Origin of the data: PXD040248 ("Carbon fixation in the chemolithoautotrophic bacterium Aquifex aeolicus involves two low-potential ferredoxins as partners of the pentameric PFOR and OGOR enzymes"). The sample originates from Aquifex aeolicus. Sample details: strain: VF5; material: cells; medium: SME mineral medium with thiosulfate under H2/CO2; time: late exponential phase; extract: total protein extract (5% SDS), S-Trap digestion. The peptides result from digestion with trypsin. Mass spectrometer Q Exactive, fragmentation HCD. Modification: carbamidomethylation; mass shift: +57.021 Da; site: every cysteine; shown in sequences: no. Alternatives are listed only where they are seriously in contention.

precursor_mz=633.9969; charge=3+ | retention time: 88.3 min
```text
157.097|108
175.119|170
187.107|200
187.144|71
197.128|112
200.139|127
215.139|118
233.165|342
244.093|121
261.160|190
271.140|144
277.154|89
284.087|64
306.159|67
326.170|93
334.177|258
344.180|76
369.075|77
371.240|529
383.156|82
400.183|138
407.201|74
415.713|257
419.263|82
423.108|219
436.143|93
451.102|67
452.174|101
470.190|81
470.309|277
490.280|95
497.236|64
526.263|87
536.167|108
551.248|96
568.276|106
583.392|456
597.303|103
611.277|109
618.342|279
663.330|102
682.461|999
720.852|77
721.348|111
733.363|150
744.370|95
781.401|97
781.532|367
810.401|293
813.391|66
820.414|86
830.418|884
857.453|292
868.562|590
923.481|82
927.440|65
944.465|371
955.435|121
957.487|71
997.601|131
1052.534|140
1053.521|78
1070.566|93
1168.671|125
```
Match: IFAKPGDQVNPDQAIMR (confidence 0.99)
PTMs: none
Precursor error: +0.8 ppm
Cleavages seen: 10 of 16
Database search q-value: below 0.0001
From protein: Pyruvate carboxylase c-terminal domain (pycA, O67484)
Location: 628-644
Neutral mass: 1898.969 Da
Peak labels: 175.119 y1 +R | 306.159 y2 +M | 490.280 y4 +AI | 618.342 y5 +Q | 733.363 y6 +D | 830.418 y7 +P | 415.713 y7++ | 944.465 y8 +N | 720.852 y13++ | 820.414 y15++ +AK | 261.160 b2 +IF | 857.453 b8 | 1070.566 b10 +VN | 813.391 y7-NH3 | 407.201 y7-NH3++ | 927.440 y8-NH3 | 233.165 a2 | 497.236 int(PGDQV) | 611.277 int(PGDQVN) | 721.348 y13++ M+1
Likely co-fragmented peptide: VGNESVVLVPVR, 2+, precursor 634.37. Ions: 157.097 b2 | 271.140 b3 | 371.240 y3 | 400.183 b4 | 470.309 y4 | 583.392 y5 | 682.461 y6 | 781.532 y7 | 868.562 y8 | 997.601 y9 | 1168.671 y11